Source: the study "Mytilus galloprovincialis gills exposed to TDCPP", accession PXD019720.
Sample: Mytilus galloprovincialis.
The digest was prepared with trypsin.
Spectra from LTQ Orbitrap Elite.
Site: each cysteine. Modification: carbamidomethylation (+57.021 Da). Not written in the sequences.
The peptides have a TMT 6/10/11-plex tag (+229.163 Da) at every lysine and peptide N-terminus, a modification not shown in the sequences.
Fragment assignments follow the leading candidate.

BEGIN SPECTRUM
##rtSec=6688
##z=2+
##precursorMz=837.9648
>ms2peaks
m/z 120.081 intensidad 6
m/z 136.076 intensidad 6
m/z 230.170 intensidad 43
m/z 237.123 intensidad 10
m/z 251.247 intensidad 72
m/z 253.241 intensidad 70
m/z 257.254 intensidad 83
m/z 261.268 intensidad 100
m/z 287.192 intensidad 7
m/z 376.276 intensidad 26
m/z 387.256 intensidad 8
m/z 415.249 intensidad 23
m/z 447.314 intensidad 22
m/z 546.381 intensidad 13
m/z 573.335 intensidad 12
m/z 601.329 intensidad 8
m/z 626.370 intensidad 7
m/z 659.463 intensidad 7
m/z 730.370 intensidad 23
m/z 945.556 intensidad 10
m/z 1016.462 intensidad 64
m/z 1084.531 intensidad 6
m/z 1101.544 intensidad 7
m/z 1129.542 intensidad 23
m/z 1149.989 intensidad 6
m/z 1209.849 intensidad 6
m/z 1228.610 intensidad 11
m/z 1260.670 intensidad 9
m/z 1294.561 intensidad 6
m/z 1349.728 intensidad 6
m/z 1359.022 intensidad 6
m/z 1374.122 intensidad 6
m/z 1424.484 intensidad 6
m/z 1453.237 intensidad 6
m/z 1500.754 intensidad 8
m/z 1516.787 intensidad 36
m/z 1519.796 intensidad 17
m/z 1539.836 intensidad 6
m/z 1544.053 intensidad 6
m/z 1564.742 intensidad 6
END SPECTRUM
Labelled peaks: whole tag (230.170) | b1 (287.192) | y1 (376.276) | a2 (387.256) | b2 (415.249) | y2 (447.314) | y3 (546.381) | a3 (573.335) | b3 (601.329) | y4 (659.463) | b4 (730.370) | y7 (945.556) | b7 (1016.462) | a8 (1101.544) | b8 (1129.542) | b9 (1228.610) | y9 (1260.670)
Ranked matches:
1. GQWEGNDIVAK 99%
Chemical formula: C69[13C]8H121N17[15N]2O22; Theoretical neutral mass: 1673.9143 Da; Mass error: +0.5 ppm; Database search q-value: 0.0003; Protein match: Integrin-linked kinase (MGAL_10B056091, A0A8B6DHU9); Neutral mass: 1673.915 Da